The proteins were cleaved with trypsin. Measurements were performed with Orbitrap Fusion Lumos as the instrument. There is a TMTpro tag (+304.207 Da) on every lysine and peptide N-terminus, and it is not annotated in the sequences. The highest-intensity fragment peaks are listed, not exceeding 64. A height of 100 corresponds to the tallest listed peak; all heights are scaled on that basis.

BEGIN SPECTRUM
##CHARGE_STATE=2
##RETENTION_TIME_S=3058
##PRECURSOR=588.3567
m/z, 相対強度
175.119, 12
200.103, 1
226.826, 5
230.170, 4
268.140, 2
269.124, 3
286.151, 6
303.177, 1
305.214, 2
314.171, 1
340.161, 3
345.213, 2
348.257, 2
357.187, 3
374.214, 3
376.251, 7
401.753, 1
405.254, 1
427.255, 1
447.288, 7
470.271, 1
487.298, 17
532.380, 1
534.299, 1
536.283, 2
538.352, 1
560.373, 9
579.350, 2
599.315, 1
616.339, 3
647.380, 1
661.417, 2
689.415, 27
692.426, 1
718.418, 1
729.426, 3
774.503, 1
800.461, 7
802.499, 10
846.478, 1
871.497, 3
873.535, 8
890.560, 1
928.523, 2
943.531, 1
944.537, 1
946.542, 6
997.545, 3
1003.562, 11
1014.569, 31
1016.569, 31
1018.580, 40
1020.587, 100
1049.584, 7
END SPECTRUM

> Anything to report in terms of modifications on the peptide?
No.

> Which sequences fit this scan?
1. AAIELAQR: 99%

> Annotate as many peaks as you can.
175.12 y1; 286.15 y2-NH3; 303.18 y2; 305.21 cleaved tag; 314.17 int AIE; 348.26 a1; 357.19 y3-NH3; 374.21 y3; 376.25 b1; 427.26 int AIEL; 447.29 b2; 470.27 y4-NH3; 487.30 y4; 532.38 a3; 560.37 b3; 579.35 parent-H2O++; 599.32 y5-NH3; 616.34 y5; 661.42 a4; 689.42 b4; 729.43 y6; 774.50 a5; 800.46 y7; 802.50 b5; 873.54 b6

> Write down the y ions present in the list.
y1, y2, y3, y4, y5, y6 and y7.

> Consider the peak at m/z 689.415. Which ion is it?
The annotation at m/z 689.415 is b4, which stands for the first 4 residues (AAIE), charge 1+.

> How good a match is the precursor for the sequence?
Calculation gives m/z 588.3570, hence an error of -0.5 ppm.